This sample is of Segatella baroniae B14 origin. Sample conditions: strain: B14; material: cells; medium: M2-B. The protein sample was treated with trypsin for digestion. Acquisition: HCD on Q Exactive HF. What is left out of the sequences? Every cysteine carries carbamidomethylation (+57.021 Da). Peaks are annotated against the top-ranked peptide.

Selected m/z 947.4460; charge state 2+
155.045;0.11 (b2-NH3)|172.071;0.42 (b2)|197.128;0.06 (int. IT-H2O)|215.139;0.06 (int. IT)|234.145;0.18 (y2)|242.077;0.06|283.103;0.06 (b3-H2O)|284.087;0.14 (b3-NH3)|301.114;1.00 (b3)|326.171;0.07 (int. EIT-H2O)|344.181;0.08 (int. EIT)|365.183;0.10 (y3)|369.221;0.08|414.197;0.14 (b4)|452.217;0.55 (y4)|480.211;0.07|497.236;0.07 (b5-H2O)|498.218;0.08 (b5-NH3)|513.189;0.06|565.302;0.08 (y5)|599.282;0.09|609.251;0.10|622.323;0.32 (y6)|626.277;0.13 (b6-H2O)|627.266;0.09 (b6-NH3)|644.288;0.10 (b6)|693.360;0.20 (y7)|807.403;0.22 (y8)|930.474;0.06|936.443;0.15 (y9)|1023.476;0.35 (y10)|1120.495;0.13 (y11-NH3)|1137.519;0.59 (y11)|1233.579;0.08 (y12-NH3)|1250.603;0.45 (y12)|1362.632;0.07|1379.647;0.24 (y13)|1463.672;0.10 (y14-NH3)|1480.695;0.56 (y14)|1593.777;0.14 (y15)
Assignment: NGEITELNSENAGISMSK 99%
Modified residues: none
Elemental formula: C76H128N22O32S
Precursor error: -0.6 ppm
Explained intensity: 92%
Source protein: Uncharacterized protein (PBR_0402, D8DUC9)
Protein's organism: Segatella baroniae
Measured neutral mass: 1892.877 Da